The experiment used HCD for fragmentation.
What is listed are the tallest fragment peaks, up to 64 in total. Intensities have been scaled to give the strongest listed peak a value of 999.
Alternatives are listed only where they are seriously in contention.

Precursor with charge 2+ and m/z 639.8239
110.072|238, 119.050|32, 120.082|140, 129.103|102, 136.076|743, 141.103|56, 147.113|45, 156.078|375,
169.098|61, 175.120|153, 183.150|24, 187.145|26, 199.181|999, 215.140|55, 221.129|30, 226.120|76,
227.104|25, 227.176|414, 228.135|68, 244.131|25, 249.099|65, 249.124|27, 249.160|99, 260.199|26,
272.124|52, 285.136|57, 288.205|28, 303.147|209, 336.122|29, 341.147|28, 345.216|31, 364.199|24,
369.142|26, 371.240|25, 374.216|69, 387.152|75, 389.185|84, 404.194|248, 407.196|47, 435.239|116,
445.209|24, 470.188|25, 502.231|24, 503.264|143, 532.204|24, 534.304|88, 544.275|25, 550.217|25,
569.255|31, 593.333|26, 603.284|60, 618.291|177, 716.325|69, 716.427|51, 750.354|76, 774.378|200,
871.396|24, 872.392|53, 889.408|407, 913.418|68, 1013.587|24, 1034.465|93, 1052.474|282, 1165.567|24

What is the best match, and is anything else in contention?
* ILYN[+0.9840]GVDVTFH | 0.99

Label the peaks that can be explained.
a2 at 199.181, imm(Y) at 136.076, b2 at 227.176, y8 at 889.408, y1 at 156.078, y9 at 1052.474, y3 at 404.194, imm(H) at 110.072, y2 at 303.147, y7 at 774.378, y5 at 618.291, y4 at 503.264, imm(F) at 120.082, y9-H2O at 1034.465, internal N[+0.9840]GVD at 387.152, y2-H2O at 285.136, internal N[+0.9840]GV at 272.124, internal TF-CO at 221.129, internal YN[+0.9840]G at 336.122, internal TF at 249.124, b5-H2O at 544.275, y8-H2O at 871.396, y10 at 1165.567, y8++ at 445.209

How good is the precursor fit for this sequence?
The deviation from the calculated m/z of 639.8219 is +3.2 ppm.

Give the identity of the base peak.
That's a2 at m/z 199.181, in other words the first 2 residues (IL), charge 1+, minus CO.

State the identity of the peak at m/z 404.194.
The ion observed at m/z 404.194 is y3. It represents the last 3 residues (TFH), charge 1+.